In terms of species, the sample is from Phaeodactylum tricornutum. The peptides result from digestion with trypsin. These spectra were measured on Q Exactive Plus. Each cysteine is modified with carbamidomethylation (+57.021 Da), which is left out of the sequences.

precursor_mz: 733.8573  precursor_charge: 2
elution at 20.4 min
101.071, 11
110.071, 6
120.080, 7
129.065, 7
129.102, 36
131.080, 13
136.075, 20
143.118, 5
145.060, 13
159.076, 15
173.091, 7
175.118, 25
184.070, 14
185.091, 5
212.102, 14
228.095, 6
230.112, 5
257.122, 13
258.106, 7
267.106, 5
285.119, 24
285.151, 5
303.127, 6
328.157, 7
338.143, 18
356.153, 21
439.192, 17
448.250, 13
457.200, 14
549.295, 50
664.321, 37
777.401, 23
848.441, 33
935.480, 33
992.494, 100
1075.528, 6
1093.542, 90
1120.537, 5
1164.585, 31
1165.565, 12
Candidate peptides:
#1 GSGTATGSAIDTATTR 99%
Modified residues: none
Elemental formula: C57H99N19O26
Monoisotopic mass: 1465.7009 Da
Share of listed intensity explained: 75%
Cleavages seen: 11 of 15
From protein: Exocyst complex component Sec10-like alpha-helical bundle domain-containing protein (PHATRDRAFT_48959, B7G909)
Position in protein: 422-437
Taxon: Phaeodactylum tricornutum
Observed mass: 1465.700 Da
Marked peaks: y(1) (175.118) | y(4) (448.250) | y(5) (549.295) | y(6) (664.321) | y(7) (777.401) | y(8) (848.441) | y(9) (935.480) | y(10) (992.494) | y(11) (1093.542) | y(12) (1164.585) | b(2) (145.060) | b(4) (303.127) | y(11)-H2O (1075.528) | b(3)-H2O (184.070) | b(4)-H2O (285.119) | b(5)-H2O (356.153) | b(6)-H2O (457.200) | int(GT-CO) (131.080) | int(GT) (159.076) | int(TA) (173.091) | int(GTA-H2O) (212.102) | int(GTA) (230.112)